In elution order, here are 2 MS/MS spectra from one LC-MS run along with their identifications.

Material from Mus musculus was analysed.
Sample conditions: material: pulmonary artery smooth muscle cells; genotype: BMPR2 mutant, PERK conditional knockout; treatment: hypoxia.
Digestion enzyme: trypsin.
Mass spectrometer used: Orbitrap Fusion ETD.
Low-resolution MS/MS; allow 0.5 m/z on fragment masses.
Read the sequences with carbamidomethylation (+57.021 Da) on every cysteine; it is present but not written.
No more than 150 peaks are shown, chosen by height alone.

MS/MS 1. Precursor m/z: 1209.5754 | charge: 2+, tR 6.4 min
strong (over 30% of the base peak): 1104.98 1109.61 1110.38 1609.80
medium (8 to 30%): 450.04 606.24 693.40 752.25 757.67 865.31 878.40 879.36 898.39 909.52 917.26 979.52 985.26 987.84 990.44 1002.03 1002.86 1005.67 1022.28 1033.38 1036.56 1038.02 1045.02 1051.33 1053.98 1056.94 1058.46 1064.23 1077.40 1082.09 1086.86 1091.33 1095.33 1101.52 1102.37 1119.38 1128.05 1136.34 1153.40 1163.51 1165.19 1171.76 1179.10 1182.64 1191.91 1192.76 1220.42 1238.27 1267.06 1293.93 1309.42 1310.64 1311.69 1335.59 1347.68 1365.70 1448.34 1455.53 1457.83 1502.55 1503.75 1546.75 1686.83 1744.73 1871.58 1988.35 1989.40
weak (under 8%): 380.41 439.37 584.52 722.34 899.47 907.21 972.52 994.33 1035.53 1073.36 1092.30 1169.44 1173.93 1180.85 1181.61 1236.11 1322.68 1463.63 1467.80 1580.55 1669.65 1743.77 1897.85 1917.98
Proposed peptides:
1) GSKGGHGAASPSDKGAHPSGGADDVAK: 0.99
Observed mass: 2417.136 Da | Order not shown by the fragments: G1-G4, G5-D13, K14-A16, H17-S19, G21-K27
Identified fragments:
- b(13), 1109.61
- b(19), 1686.83
- a(11), 879.36
- y(13)-H2O, 1163.51
- y(10)-H2O, 898.39
- y(23)++, 1045.02
- b(16)-H2O, 1347.68
- b(16), 1365.70
- b(20), 1743.77
- b(19)-NH3, 1669.65
- y(11)-H2O, 1035.53

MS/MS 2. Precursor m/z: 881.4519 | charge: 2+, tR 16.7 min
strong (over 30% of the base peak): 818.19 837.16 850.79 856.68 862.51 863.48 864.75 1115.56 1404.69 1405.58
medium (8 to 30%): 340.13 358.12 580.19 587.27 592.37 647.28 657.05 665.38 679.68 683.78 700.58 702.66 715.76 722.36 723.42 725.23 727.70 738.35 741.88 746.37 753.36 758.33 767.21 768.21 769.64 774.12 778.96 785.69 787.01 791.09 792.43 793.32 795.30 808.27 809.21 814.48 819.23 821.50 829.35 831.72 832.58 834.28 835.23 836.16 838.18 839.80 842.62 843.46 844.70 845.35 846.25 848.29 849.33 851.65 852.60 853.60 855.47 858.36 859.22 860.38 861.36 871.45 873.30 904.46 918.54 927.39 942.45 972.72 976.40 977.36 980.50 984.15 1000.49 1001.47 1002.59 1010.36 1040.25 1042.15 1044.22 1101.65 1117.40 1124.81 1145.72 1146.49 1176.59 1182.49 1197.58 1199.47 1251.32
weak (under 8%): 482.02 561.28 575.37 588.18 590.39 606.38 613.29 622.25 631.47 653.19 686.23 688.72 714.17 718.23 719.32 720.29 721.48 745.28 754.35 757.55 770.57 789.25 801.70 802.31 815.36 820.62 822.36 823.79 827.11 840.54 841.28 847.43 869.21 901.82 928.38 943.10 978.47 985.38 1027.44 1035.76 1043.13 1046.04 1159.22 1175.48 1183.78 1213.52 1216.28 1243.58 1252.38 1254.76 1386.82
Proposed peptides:
1) STGADSKIQSTVTQPGGK: 0.99
Observed mass: 1760.889 Da | Order not shown by the fragments: S1-S6, Q9-T11, T13-Q14, P15-K18
Identified fragments:
- b(14), 1404.69
- b(14) iso1, 1405.58
- y(11), 1115.56
- y(4), 358.12
- y(10), 1002.59
- y(6), 587.27
- b(7), 647.28
- y(4)-H2O, 340.13
- b(9)-NH3, 871.45
- y(12), 1243.58
- b(12), 1175.48
- y(7), 686.23